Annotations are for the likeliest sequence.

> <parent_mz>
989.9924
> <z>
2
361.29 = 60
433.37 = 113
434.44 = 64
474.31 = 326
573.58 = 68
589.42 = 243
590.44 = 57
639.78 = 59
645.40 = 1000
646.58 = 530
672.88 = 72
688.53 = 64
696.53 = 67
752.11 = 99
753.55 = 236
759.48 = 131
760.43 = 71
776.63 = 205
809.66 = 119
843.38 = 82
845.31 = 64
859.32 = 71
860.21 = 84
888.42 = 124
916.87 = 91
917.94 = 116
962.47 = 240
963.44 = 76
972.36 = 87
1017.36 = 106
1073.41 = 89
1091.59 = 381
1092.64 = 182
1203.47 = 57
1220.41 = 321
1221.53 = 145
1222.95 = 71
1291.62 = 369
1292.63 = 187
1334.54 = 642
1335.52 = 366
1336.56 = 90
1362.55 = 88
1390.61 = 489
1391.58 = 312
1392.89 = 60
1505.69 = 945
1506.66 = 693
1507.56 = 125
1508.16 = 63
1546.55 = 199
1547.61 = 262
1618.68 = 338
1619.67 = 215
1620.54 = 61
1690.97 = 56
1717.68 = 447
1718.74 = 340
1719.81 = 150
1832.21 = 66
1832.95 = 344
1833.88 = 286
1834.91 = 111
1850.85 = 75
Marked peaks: 361.29 is y3+ | 433.37 is b3+ | 474.31 is y4+ | 589.42 is y5+ | 590.44 is y5+ 13C | 645.40 is b5+ | 646.58 is b5+ 13C | 688.53 is y6+ | 753.55 is b13++ | 759.48 is y7+ | 760.43 is y7+ 13C | 776.63 is b6+ | 845.31 is b7-H2O+ | 888.42 is y8+ | 916.87 is b16++ | 962.47 is b8+ | 963.44 is b8+ 13C | 1017.36 is y9+ | 1073.41 is b9-H2O+ | 1091.59 is b9+ | 1092.64 is b9+ 13C | 1220.41 is b10+ | 1221.53 is b10+ 13C | 1291.62 is b11+ | 1292.63 is b11+ 13C | 1334.54 is y12+ | 1335.52 is y12+ 13C | 1390.61 is b12+ | 1391.58 is b12+ 13C | 1505.69 is b13+ | 1506.66 is b13+ 13C | 1546.55 is y14+ | 1618.68 is b14+ | 1619.67 is b14+ 13C | 1717.68 is b15+ | 1718.74 is b15+ 13C | 1832.95 is b16+ | 1833.88 is b16+ 13C
Best candidate: LYRPDMSVEEAVDLVDK (prob. 0.99)
Modified residues: none
Monoisotopic mass: 1977.9717 Da
Mass error: -0.8 ppm
Cleavages seen: 12 of 16
Protein's organism: Oryza sativa
Measured neutral mass: 1977.970 Da
Order not fixed by the main ion series: L1-R3, P4-D5, S7-V8

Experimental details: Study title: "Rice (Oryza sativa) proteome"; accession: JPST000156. Source organism: Oryza sativa. Sample conditions: material: undifferentiated cultured cells; extract: tryptic digest. enzyme=trypsin. The spectra were recorded on LTQ Orbitrap. Fragment masses are of low resolution, good to about 0.5 m/z.